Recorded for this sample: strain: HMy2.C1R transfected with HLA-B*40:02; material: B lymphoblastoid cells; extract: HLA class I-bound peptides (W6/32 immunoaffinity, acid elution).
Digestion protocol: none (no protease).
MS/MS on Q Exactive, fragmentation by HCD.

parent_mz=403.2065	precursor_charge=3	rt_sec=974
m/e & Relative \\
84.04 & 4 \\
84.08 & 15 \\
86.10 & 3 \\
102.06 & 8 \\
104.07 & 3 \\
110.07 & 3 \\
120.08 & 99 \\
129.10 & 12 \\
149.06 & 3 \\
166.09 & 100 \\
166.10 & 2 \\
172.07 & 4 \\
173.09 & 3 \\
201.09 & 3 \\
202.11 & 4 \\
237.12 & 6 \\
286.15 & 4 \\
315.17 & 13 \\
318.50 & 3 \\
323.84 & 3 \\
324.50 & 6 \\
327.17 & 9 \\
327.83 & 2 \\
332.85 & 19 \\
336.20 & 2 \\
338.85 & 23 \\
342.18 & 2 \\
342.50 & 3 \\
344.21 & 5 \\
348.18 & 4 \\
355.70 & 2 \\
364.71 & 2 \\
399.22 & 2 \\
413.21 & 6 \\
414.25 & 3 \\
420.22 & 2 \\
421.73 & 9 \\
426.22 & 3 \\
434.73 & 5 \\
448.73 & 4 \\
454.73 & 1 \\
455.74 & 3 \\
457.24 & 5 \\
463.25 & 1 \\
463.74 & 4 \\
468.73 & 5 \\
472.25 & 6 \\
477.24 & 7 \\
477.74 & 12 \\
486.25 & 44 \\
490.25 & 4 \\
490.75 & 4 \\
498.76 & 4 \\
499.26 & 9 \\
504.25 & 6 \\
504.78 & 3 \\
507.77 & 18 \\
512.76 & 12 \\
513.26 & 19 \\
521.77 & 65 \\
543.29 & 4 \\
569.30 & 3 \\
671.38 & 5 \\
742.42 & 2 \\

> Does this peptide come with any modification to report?
Modifications to report: none.

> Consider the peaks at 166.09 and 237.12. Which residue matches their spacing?
The spacing comes out at 71.03. That corresponds to alanine (A), residue mass 71.04.

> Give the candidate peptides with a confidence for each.
1) REKEKGNEAF, 0.99

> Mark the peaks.
- 84.04: Imm-E-H2O
- 84.08: Imm-K-NH3
- 102.06: Imm-E
- 120.08: Imm-F
- 166.09: y1+
- 172.07: int. GN
- 173.09: int. EA-CO
- 201.09: int. EA
- 237.12: y2+
- 286.15: b2+
- 336.20: b5++
- 355.70: b6-H2O++
- 364.71: b6++
- 413.21: b7-NH3++
- 414.25: b3+
- 421.73: b7++
- 477.24: b8-H2O++
- 477.74: b8-NH3++
- 486.25: b8++
- 512.76: b9-H2O++
- 513.26: b9-NH3++
- 521.77: b9++
- 543.29: b4+
- 671.38: b5+